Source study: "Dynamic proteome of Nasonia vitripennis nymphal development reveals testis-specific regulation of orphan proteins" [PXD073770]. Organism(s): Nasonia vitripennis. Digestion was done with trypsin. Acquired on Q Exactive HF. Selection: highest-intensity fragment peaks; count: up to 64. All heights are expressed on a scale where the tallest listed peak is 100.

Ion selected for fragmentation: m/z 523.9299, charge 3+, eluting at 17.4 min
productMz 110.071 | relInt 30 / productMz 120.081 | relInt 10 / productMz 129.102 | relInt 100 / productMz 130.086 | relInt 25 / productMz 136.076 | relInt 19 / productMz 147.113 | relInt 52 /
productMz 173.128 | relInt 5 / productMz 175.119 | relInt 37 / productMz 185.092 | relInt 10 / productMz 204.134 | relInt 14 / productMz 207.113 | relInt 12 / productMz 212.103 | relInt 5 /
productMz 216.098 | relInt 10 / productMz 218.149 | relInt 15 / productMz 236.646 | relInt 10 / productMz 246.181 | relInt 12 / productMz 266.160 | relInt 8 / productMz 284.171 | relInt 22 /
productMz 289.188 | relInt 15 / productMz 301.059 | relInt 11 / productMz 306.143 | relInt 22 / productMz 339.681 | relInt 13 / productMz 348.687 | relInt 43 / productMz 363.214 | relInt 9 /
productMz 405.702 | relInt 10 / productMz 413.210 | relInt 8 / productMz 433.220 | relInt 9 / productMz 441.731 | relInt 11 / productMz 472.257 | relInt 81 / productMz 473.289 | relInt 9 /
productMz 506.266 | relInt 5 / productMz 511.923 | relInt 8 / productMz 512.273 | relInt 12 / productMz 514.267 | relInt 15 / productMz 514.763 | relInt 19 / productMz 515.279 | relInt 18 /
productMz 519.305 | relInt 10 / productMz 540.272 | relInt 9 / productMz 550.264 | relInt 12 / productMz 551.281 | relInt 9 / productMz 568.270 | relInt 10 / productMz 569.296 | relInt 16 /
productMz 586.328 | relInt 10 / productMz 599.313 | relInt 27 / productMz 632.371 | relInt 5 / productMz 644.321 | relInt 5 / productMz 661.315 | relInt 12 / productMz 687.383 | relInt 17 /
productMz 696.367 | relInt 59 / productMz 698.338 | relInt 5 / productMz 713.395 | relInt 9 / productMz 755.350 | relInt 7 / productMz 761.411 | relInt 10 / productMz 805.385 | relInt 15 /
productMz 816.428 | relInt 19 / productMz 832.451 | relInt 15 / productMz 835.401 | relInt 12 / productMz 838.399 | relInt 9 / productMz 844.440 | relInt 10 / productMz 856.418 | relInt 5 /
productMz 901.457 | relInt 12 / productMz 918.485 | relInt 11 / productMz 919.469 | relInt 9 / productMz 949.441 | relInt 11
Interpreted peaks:
mz,ion
147.113,y1 +K
284.171,y2 +H
413.210,y3 +E
207.113,y3++
599.313,y5 +SV
696.367,y6 +P
348.687,y6++
129.102,y1-H2O
130.086,y1-NH3
266.160,y2-H2O
339.681,y6-H2O++
540.272,y10-NH3++
569.296,b5-H2O
698.338,b6-H2O
755.350,b7-H2O
550.264,internal-PSVEH
110.071,immonium H
Putative IDs: {"ETDKIEGTPSVEHK": "probable"}
Molecular formula: C66H108N18O26
Monoisotopic mass: 1568.7682 Da
Error: -0.2 ppm
Explained intensity: 42%
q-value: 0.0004
Measured neutral mass: 1568.768 Da
Stretches of unproven order: E1-T8, S10-V11